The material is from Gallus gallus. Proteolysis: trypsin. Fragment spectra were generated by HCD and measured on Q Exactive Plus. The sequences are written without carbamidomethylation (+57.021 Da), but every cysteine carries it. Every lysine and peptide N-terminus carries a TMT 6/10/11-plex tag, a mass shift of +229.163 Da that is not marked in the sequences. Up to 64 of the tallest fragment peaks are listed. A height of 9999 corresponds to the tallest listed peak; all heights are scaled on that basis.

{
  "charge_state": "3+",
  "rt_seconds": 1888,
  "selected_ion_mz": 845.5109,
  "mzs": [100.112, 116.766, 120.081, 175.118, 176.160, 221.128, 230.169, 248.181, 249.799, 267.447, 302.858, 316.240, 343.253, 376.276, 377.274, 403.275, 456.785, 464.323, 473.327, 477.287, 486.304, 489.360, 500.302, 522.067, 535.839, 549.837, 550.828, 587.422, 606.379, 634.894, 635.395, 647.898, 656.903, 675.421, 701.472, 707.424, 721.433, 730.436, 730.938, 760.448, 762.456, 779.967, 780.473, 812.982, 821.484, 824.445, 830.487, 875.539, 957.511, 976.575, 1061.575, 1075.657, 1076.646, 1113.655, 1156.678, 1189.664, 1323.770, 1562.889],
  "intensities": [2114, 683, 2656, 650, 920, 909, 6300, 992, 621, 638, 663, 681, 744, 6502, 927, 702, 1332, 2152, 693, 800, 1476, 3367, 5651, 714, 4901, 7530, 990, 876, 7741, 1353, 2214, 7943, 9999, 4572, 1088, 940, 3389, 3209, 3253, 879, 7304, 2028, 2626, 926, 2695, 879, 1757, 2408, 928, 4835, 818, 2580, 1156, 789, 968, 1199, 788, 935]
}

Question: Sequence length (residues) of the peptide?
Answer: Number of residues: 17.

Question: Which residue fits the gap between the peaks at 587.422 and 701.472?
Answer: Observed 114.050, residue mass 114.043, matched to asparagine (N).

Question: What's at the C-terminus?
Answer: Lysine, i.e. K.

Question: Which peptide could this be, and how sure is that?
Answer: KNPNSVLTFVTLSGELK - near certain, 99%

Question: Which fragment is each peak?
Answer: 120.081 -> imm F; 230.169 -> tag ion; 376.276 -> y(1); 456.785 -> b(4) 2+; 489.360 -> y(2); 500.302 -> b(5) 2+; 549.837 -> b(6) 2+; 587.422 -> b(1); 606.379 -> b(7) 2+; 647.898 -> b(8)-H2O 2+; 656.903 -> b(8) 2+; 675.421 -> y(4); 701.472 -> b(2); 721.433 -> b(9)-H2O 2+; 730.436 -> b(9) 2+; 730.938 -> b(9) 2+ isotope; 762.456 -> y(5); 779.967 -> b(10) 2+; 780.473 -> b(10) 2+ isotope; 821.484 -> b(11)-H2O 2+; 830.487 -> b(11) 2+; 875.539 -> y(6); 976.575 -> y(7); 1075.657 -> y(8); 1323.770 -> y(10)

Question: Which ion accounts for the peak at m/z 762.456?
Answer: It is y(5) at m/z 762.456: the last 5 residues (SGELK), charge 1+.

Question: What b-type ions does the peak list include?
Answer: b1, b2, b4, b5, b6, b7, b8, b9, b10 and b11.